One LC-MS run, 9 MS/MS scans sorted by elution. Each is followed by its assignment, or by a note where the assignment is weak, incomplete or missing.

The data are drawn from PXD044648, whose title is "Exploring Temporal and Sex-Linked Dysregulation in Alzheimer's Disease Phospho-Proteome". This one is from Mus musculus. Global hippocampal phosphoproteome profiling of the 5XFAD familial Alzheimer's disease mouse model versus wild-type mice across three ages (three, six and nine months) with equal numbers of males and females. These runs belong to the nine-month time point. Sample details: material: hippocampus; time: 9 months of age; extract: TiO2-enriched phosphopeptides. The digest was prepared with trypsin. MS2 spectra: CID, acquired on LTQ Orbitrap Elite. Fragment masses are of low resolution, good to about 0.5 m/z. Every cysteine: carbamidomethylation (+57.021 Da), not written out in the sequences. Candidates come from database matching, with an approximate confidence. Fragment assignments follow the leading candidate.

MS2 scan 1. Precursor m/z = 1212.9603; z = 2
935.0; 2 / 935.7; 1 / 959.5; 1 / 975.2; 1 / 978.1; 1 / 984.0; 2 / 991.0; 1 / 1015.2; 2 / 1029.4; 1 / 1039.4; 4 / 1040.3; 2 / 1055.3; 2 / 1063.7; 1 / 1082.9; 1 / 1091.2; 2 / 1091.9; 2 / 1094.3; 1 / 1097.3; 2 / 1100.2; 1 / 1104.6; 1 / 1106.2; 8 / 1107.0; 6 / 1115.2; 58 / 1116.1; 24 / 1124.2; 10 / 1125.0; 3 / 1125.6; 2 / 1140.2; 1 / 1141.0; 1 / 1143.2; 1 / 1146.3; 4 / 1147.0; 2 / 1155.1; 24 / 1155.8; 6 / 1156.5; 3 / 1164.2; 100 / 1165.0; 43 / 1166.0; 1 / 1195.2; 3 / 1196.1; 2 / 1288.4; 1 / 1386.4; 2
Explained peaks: precursor-H3PO4^2 1164.2, y8 1039.4, a11 1156.5, y17-H3PO4^2 935.0, b13 1386.4, y8 iso1 1040.3, b10-H3PO4 1029.4, b13-H3PO4 1288.4
Shortlist:
#1 AEEEGGS(+79.97)EEEGSDRS(+79.97)PQESKK (tentative)
#2 AEEEGGSEEEGS(+79.97)DRS(+79.97)PQESKK (doubtful)
#3 AEEEGGS(+79.97)EEEGSDRSPQES(+79.97)KK (doubtful)
#4 AEEEGGSEEEGS(+79.97)DRSPQES(+79.97)KK (doubtful)

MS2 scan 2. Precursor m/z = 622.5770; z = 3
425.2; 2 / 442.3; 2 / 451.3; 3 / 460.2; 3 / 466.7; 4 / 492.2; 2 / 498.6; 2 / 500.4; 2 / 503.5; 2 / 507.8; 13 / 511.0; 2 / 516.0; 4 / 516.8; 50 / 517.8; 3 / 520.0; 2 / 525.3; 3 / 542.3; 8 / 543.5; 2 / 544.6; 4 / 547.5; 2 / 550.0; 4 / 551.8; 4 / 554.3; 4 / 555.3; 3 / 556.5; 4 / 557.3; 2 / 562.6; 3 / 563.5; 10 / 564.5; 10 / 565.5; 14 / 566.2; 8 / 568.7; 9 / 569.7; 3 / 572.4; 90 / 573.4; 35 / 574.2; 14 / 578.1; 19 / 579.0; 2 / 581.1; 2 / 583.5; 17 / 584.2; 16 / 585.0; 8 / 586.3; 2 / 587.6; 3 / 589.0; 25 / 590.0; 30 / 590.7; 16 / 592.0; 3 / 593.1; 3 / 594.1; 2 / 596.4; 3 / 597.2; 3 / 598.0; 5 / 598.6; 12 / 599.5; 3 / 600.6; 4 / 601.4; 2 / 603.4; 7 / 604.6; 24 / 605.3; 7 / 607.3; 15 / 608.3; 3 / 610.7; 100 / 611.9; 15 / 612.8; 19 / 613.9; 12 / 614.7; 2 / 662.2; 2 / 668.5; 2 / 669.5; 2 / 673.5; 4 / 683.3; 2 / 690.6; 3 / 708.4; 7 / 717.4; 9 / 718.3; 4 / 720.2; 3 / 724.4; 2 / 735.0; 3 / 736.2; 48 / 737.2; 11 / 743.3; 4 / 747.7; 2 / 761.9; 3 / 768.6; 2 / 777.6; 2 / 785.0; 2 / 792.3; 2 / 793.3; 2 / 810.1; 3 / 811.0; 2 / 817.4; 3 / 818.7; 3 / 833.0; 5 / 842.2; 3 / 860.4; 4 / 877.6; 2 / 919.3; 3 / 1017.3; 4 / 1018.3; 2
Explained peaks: b10-H3PO4^2 516.8, y6 736.2, precursor-H3PO4^3 590.0, y5 607.3, y6 iso1 737.2, y12^2 or b7-H2O 717.4, b9 1017.3, y5 iso1 608.3, b9 iso1 1018.3
Shortlist:
#1 ESSESTNT(+79.97)TIEDEDTK (tentative)
#2 ESSESTNTT(+79.97)IEDEDTK (tentative)
#3 ESSEST(+79.97)NTTIEDEDTK (doubtful)
Species: Mus musculus

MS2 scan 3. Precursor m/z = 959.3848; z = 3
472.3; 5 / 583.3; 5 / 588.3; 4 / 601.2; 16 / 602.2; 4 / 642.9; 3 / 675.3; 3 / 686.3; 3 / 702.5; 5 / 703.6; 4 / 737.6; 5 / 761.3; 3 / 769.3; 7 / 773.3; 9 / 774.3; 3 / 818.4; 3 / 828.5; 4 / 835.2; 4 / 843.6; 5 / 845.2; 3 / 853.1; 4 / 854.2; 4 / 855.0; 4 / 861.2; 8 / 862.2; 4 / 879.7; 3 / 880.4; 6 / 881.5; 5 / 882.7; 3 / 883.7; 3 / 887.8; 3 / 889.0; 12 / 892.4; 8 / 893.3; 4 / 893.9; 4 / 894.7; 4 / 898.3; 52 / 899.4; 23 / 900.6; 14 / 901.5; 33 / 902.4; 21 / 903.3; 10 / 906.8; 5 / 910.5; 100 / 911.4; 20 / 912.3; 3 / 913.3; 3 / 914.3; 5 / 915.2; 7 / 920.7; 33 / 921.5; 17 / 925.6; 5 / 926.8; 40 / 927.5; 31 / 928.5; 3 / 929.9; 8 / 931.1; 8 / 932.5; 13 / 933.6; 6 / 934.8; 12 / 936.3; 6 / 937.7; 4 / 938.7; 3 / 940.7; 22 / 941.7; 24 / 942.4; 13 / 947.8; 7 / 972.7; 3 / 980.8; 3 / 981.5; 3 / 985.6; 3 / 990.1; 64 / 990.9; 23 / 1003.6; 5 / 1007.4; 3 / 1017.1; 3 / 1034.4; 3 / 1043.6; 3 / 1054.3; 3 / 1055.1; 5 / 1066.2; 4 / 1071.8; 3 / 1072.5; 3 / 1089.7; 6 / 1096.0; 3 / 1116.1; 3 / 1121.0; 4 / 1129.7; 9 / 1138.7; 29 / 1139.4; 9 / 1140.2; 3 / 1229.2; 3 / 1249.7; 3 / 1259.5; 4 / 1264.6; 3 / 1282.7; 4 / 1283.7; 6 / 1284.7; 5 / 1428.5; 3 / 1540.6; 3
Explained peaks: y20^2 990.1, b9 or y18^2 898.3, precursor-H3PO4^3 926.8, y23^2 1138.7, y19^2 941.7, b6 601.2, b18-H2O^2 900.6, y19-H2O^2 932.5, b19-H3PO4^2 or y18-H2O^2 889.0, y7 773.3, b24^2 1139.4, y19-H3PO4^2 892.4, b8 769.3, b9-H2O 880.4, b5 472.3, y13 1259.5, b6 iso1 602.2, y6-H3PO4 588.3, y9-H2O 913.3, y7-H3PO4 675.3, y6 686.3, y7 iso1 774.3
Shortlist:
#1 EAAEAEPAEPSS(+79.97)PAAEAEGASASSTSS(+79.97)PK (tentative)
#2 EAAEAEPAEPS(+79.97)SPAAEAEGASASSTSS(+79.97)PK (doubtful)
#3 EAAEAEPAEPSS(+79.97)PAAEAEGASASSTS(+79.97)SPK (doubtful)

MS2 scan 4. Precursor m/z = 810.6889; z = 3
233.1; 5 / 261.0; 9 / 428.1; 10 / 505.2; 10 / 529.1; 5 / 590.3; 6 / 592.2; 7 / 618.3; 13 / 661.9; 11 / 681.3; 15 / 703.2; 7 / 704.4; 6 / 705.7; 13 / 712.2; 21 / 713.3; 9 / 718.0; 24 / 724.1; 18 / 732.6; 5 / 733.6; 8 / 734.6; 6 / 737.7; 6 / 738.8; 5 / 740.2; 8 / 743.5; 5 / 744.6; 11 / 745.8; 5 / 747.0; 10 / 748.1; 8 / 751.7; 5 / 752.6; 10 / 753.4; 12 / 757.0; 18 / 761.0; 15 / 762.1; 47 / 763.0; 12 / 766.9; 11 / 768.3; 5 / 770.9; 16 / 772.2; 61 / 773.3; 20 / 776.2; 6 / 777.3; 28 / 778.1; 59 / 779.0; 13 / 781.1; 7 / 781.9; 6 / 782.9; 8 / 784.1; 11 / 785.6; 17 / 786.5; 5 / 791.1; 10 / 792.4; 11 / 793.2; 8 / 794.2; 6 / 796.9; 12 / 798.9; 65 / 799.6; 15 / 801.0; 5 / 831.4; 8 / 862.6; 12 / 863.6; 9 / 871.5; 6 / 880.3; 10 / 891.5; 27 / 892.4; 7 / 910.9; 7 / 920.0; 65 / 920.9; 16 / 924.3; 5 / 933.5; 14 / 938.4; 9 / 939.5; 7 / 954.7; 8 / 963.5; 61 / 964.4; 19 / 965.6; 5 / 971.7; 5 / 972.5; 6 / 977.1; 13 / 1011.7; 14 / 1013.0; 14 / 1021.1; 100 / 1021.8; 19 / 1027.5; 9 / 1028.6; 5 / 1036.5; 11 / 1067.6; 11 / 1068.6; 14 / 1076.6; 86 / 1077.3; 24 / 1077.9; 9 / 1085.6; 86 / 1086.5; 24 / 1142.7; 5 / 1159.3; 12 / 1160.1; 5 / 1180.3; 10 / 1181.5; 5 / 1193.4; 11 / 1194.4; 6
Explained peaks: y22^2 1021.1, y23-H2O^2 or y9-H2O 1076.6, y23^2 1085.6, y20^2 920.0, y21^2 963.5, precursor-H3PO4^3 778.1, y16^2 762.1, y19^2 891.5, y17-H3PO4^2 757.0, y22^3 681.3, y14^2 705.7, y24^2 1159.3, a8 792.4, y13^2 661.9, y23-H3PO4^2 1036.5, b17^2 747.0, b4 505.2, b23^2 1077.9, y8 938.4, b2 261.0, y6 740.2, b5 592.2, y8 iso1 939.5, b24^2 1142.7, y7-H3PO4 743.5, y5-H3PO4 529.1
Shortlist:
#1 LFEDSGGNSGGSGGGGRPTLSS(+79.97)PEK (leaning)
#2 LFEDSGGNSGGSGGGGRPTLS(+79.97)SPEK (doubtful)
Species: Mus musculus

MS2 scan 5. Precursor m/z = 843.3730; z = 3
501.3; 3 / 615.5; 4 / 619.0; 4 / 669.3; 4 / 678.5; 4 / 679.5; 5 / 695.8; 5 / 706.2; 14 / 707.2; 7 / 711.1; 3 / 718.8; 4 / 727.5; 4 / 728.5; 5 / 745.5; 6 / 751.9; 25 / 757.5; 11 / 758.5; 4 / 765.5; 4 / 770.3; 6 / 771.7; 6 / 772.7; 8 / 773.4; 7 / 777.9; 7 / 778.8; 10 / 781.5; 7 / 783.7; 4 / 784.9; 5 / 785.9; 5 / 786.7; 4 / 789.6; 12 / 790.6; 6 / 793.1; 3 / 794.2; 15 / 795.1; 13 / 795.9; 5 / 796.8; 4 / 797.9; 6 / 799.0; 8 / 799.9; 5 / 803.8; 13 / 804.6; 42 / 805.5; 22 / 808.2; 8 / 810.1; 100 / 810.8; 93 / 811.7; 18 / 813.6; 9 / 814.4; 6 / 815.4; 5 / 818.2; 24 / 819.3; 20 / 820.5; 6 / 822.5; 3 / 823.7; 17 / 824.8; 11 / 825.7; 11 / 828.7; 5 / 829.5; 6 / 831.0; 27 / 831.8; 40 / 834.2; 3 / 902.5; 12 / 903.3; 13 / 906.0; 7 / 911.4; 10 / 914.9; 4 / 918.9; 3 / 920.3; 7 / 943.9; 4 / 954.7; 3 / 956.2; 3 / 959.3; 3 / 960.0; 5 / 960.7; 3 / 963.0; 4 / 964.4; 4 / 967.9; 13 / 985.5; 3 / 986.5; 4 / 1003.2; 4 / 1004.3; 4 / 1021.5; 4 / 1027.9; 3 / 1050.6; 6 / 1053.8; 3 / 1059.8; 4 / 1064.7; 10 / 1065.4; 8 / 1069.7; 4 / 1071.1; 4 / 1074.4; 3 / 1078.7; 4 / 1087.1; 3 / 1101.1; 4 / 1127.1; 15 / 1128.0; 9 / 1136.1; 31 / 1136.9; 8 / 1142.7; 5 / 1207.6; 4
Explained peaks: b16^2 804.6, y21^2 1136.1, y21-H2O^2 1127.1, y6 706.2, y17^2 967.9, y8-H2O or y16-H2O^2 902.5, y16^2 911.4, y6 iso1 707.2, y9 1021.5
Shortlist:
#1 GSLPPAALES(+79.97)SDSTNTTIEDEDAK (doubtful)
#2 GSLPPAALESSDS(+79.97)TNTTIEDEDAK (doubtful)
#3 GSLPPAALESS(+79.97)DSTNTTIEDEDAK (doubtful)
#4 GSLPPAALESSDST(+79.97)NTTIEDEDAK (doubtful)
Species: Mus musculus

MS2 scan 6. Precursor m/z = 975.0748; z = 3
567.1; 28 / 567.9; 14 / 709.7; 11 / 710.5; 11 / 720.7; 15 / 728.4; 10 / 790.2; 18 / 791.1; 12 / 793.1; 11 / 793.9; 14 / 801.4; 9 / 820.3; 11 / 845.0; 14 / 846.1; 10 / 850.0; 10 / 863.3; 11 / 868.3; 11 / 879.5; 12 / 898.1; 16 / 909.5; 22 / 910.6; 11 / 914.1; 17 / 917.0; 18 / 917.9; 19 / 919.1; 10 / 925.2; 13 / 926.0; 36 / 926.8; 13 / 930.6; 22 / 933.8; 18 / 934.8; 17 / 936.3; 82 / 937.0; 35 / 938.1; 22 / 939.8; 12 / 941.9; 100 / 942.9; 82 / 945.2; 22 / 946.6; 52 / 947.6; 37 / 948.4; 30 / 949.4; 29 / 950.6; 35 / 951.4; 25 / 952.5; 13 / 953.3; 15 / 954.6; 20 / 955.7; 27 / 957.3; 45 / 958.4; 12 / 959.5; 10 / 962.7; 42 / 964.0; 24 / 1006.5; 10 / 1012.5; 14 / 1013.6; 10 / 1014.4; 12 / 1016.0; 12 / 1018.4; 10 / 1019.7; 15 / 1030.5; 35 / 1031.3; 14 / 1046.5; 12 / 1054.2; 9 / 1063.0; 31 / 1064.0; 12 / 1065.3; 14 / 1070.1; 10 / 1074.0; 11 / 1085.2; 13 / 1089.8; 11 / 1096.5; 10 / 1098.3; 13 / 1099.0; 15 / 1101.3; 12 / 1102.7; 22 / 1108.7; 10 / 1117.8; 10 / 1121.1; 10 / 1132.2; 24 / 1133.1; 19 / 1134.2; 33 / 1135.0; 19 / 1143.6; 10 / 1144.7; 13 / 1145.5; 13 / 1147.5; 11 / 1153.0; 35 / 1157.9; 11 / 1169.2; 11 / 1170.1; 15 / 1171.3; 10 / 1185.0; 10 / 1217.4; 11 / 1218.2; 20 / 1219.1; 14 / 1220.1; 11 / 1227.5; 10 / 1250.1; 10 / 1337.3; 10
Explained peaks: b22^2 946.6, b12 957.3, y26^2 1134.2, y24^2 1063.0, y23^2 1019.7, b12 iso1 958.4, b9 728.4
Shortlist:
#1 (+42.01)-AASAAATAAASAATAASAAS(+79.97)GS(+79.97)PGSGEGSAGGEK (doubtful)
#2 (+42.01)-AASAAATAAASAATAAS(+79.97)AASGS(+79.97)PGSGEGSAGGEK (doubtful)
#3 (+42.01)-AASAAATAAASAATAASAASGS(+79.97)PGSGEGS(+79.97)AGGEK (doubtful)
#4 (+42.01)-AASAAATAAASAAT(+79.97)AASAASGS(+79.97)PGSGEGSAGGEK (doubtful)

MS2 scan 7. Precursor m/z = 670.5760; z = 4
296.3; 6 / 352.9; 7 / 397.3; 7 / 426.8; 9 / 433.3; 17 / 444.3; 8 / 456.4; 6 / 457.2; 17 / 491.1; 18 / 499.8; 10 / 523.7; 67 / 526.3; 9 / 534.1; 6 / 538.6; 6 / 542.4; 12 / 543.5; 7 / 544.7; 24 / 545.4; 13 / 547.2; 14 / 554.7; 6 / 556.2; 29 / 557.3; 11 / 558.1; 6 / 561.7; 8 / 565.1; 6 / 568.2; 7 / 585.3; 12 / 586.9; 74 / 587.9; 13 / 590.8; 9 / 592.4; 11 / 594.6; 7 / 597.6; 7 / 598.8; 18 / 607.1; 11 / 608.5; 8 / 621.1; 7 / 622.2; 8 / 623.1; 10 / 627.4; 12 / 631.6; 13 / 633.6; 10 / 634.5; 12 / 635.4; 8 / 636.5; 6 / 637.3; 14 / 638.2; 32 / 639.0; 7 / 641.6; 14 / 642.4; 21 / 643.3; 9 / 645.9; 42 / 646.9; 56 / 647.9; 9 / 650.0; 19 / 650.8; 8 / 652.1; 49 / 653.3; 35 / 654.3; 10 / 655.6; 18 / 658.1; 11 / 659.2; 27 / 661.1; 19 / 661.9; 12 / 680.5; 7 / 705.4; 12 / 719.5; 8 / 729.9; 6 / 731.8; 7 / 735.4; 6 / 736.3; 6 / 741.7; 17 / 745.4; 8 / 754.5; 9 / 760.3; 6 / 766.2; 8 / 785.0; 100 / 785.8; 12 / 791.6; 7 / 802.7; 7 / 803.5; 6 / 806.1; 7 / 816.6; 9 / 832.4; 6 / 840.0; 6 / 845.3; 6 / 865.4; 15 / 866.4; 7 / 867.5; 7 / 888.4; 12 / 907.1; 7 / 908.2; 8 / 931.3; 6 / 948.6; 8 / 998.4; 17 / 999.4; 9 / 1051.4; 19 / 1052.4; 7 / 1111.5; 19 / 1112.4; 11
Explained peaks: y14^2 785.0, y10^2 586.9, precursor-H3PO4^4 645.9, b11 1111.5, b10 998.4, b5 457.2, y7^2 433.3, y7 865.4, y5 585.3, b11 iso1 1112.4, b10 iso1 999.4, b15^2 754.5, y6 766.2, y7 iso1 866.4
Shortlist:
#1 GTGLQPGEEELPDIAPPLVT(+79.97)PDEPK (fairly confident)
Molecular formula: C115H184N27O44P
Species: Mus musculus

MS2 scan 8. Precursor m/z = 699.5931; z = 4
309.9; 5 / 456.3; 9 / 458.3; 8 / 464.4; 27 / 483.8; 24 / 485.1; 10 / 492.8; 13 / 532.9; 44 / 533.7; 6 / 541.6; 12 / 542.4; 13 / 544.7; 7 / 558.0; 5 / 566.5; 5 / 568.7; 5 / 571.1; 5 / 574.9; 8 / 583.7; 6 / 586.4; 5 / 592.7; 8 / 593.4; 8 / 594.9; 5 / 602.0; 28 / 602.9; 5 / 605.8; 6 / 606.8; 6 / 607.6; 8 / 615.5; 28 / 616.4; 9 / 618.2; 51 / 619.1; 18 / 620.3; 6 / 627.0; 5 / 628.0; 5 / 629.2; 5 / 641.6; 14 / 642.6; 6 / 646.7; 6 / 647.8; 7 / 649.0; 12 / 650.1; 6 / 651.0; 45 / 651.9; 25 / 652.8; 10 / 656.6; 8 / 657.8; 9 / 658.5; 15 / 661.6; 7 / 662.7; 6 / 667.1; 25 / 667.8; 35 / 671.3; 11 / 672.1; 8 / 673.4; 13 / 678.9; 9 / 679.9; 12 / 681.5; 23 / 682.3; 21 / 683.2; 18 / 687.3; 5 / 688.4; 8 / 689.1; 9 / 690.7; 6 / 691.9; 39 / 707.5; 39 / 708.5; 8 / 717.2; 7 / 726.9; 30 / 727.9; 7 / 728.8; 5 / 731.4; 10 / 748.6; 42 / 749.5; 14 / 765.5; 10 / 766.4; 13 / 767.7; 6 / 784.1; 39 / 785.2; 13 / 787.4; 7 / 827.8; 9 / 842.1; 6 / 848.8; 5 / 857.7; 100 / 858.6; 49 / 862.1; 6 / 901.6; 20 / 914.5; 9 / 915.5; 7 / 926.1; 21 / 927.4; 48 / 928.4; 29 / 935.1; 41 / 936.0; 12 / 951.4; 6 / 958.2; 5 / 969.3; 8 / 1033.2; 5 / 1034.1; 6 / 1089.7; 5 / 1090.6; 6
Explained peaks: y17^2 857.7, y6 618.2, y9 927.4, b12^2 651.0, y15^2 748.6, b18^2 935.1, y16^2 784.1, y14^2 691.9, b13^2 707.5, y9 iso1 928.4, b11^2 615.5, b12-H3PO4^2 602.0, y9^2 464.4, b18-H2O^2 926.1, y6 iso1 619.1, b13-H3PO4^2 658.5, b10-H3PO4^2 492.8, y7 731.4, b9 969.3, b9-H2O 951.4, b11-H3PO4^2 566.5, b20^2 1033.2
Shortlist:
#1 RGSGS(+79.97)VDETLFALPAASEPVIPSSAEK (tentative)
#2 RGS(+79.97)GSVDETLFALPAASEPVIPSSAEK (tentative)
Species: Mus musculus

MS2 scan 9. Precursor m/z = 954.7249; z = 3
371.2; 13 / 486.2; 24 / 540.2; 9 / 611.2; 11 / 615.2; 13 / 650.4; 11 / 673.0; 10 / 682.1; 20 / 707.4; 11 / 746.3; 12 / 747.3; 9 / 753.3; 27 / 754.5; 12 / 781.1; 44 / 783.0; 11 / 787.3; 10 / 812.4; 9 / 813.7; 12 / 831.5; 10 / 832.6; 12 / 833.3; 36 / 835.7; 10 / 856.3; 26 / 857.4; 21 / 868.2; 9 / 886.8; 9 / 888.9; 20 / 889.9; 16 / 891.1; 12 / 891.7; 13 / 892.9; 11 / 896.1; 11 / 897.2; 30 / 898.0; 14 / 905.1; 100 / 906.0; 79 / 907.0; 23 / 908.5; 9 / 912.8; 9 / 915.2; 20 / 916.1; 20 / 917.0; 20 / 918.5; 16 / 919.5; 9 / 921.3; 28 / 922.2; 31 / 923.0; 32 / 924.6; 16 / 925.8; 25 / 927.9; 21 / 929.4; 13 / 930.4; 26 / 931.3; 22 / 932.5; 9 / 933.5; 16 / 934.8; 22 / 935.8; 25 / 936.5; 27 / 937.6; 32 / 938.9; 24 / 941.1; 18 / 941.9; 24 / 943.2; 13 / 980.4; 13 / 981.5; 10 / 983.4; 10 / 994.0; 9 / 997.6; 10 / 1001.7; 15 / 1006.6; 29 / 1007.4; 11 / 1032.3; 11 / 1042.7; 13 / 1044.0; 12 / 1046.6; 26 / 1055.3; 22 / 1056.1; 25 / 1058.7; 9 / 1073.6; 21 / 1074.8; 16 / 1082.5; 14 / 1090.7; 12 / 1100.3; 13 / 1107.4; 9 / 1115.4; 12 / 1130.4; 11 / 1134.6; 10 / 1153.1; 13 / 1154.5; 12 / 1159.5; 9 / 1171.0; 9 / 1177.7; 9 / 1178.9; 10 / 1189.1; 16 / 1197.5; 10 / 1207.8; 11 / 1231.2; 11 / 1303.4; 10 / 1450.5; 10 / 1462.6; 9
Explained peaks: y7 833.3, precursor-H3PO4^3 922.2, b10 753.3, y4 486.2, b20^2 941.9, y18^2 1055.3, y5 615.2, y3 371.2, y8 980.4, y6 746.3, b10 iso1 754.5, b8 611.2, y22^2 or b25-H3PO4^2 1197.5, b7 540.2
Shortlist:
#1 (+42.01)-AAAAAAAAAAGDS(+79.97)DSWDADTFSMEDPVR (tentative)
#2 (+42.01)-AAAAAAAAAAGDSDS(+79.97)WDADTFSMEDPVR (tentative)